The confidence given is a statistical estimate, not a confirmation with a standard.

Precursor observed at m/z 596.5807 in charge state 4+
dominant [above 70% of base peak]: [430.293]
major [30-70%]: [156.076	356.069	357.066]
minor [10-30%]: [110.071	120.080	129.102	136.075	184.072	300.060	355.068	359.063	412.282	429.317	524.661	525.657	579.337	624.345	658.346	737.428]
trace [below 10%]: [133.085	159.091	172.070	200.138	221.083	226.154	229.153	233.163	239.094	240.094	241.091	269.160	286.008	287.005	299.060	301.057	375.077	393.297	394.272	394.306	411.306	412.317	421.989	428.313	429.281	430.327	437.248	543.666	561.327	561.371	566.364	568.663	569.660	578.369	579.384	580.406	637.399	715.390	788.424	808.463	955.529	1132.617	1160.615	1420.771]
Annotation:
156.08: y1 +H
269.16: y2 +L
437.25: y4 +PA
658.35: y11 2+
788.42: y13 2+ +FI
172.07: b2 +GN
624.35: b6
737.43: b7 +L
808.46: b8 +A
955.53: b9 +F
561.33: b11-H2O 2+
566.36: internal PKLNL
637.40: internal PKLNLA
110.07: H immonium
120.08: F immonium
136.08: Y immonium
Top candidate: GNPKLNLAFIANLFNRYPALH
Chance of being right: 0.90
Alternatives: none
Modifications: none | Calculated mass: 2382.2961 Da | Precursor mass error: -1.0 ppm | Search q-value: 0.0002 | Source protein: Plastin-2 (LCP1, P13796) | Taxon: Homo sapiens | Order taken from the database: G1-N2, P3-N6, A11-Y17, P18-A19

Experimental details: Sample: Homo sapiens. Sample details: material: tumor tissue; clinical group: clear cell renal cell carcinoma; extract: HLA class II peptides (Tü39 and L243 immunoprecipitation). A protease was not used on the sample before the peptides were measured. Which instrument and fragmentation? LTQ Orbitrap and HCD.